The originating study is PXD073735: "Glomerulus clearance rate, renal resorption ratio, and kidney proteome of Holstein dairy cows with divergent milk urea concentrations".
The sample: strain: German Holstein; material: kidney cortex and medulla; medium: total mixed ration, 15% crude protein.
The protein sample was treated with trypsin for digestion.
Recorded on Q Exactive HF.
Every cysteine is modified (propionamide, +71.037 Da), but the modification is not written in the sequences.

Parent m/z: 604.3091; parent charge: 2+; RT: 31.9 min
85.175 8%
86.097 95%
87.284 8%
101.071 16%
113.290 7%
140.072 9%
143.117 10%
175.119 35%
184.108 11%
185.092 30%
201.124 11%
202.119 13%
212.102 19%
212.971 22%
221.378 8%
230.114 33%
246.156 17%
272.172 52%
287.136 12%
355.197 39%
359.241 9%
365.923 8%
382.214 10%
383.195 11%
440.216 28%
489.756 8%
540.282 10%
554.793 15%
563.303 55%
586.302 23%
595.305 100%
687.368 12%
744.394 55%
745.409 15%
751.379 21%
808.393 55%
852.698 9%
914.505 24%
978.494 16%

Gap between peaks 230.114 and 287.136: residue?
Between the peaks lies a gap of 57.022, matching glycine (G), for which the residue mass is 57.021.

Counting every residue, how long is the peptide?
Residues: 12.

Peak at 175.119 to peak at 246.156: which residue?
The spacing comes out at 71.037. That corresponds to alanine (A), residue mass 71.037.

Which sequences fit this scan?
QTGLGM(ox)GSTLAR
ID confidence: 0.99

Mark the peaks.
| m/z | ion |
|---|---|
| 175.119 | y1 |
| 246.156 | y2 |
| 359.241 | y3 |
| 751.379 | y7 |
| 808.393 | y8 |
| 978.494 | y10 |
| 489.756 | y10++ |
| 540.282 | y11++ |
| 230.114 | b2 |
| 287.136 | b3 |
| 914.505 | y10-CH4SO |
| 212.102 | b2-H2O |
| 382.214 | b4-H2O |
| 383.195 | b4-NH3 |
| 440.216 | b5-NH3 |
| 101.071 | a1 |
| 202.119 | a2 |
| 595.305 | precursor-H2O++ |
| 86.097 | Imm-L/I |

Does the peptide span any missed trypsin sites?
No site was missed.